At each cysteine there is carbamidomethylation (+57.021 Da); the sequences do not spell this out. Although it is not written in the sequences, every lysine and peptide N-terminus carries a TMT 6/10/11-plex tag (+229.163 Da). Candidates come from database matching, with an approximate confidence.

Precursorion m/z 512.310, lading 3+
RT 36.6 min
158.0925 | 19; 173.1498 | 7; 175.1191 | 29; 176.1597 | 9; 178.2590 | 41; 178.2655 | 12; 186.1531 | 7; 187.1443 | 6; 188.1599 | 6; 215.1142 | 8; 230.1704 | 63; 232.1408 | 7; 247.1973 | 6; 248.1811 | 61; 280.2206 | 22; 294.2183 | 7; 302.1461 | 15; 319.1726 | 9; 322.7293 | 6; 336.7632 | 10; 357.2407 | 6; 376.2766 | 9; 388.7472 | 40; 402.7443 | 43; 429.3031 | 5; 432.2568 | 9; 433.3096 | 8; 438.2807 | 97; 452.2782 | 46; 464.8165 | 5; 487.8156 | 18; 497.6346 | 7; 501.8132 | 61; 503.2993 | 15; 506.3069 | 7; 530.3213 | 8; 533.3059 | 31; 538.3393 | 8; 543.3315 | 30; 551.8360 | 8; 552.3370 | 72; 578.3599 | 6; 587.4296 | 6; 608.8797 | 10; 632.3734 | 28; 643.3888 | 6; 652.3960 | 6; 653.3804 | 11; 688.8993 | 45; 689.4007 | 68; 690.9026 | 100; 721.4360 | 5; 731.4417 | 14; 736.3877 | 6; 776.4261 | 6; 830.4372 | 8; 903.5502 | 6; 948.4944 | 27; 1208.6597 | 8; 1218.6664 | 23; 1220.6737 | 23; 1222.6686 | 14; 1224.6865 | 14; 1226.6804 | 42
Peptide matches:
1. KGCVVTISGR, near certain
Mods: only the fixed ones
Molecular formula: C60[13C]8H121N17[15N]2O18S
Monoisotopic mass: 1533.9067 Da
Share of listed intensity explained: 41%
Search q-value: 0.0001
Species: Cricetulus griseus
Measured neutral mass: 1533.908 Da
Order not fixed by the main ion series: none
Fragment matches:
158.0925 | 19 y1-NH3; 173.1498 | 7 ?; 175.1191 | 29 y1; 176.1597 | 9 ?; 178.2590 | 41 ?; 178.2655 | 12 ?; 186.1531 | 7 ?; 187.1443 | 6 ?; 188.1599 | 6 ?; 215.1142 | 8 y2-NH3; 230.1704 | 63 whole tag; 232.1408 | 7 y2; 247.1973 | 6 ?; 248.1811 | 61 ?; 280.2206 | 22 ?; 294.2183 | 7 b1 2+; 302.1461 | 15 y3-NH3; 319.1726 | 9 y3; 322.7293 | 6 b2 2+; 336.7632 | 10 ?; 357.2407 | 6 ?; 376.2766 | 9 ?; 388.7472 | 40 ?; 402.7443 | 43 b3 2+; 429.3031 | 5 ?; 432.2568 | 9 y4; 433.3096 | 8 ?; 438.2807 | 97 ?; 452.2782 | 46 b4 2+; 464.8165 | 5 ?; 487.8156 | 18 ?; 497.6346 | 7 ?; 501.8132 | 61 b5 2+; 503.2993 | 15 ?; 506.3069 | 7 precursor-H2O 3+; 530.3213 | 8 ?; 533.3059 | 31 y5; 538.3393 | 8 ?; 543.3315 | 30 b6-H2O 2+; 551.8360 | 8 ?; 552.3370 | 72 b6 2+; 578.3599 | 6 ?; 587.4296 | 6 b1; 608.8797 | 10 b7 2+; 632.3734 | 28 y6; 643.3888 | 6 b8-H2O 2+; 652.3960 | 6 b8 2+; 653.3804 | 11 ?; 688.8993 | 45 ?; 689.4007 | 68 ?; 690.9026 | 100 ?; 721.4360 | 5 ?; 731.4417 | 14 y7; 736.3877 | 6 ?; 776.4261 | 6 ?; 830.4372 | 8 ?; 903.5502 | 6 b4; 948.4944 | 27 y9; 1208.6597 | 8 ?; 1218.6664 | 23 ?; 1220.6737 | 23 ?; 1222.6686 | 14 ?; 1224.6865 | 14 ?; 1226.6804 | 42 ?

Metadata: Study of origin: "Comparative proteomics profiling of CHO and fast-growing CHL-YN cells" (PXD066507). The sample derives from Cricetulus griseus. The sample: tmt channels: CHO-K1-IgG cells, CHL-YN-IgG cells, lung tissue (triplicates); fraction: 24. Protein digestion was performed with trypsin. For these measurements the instrument was Orbitrap Fusion Lumos and fragmentation was done by HCD.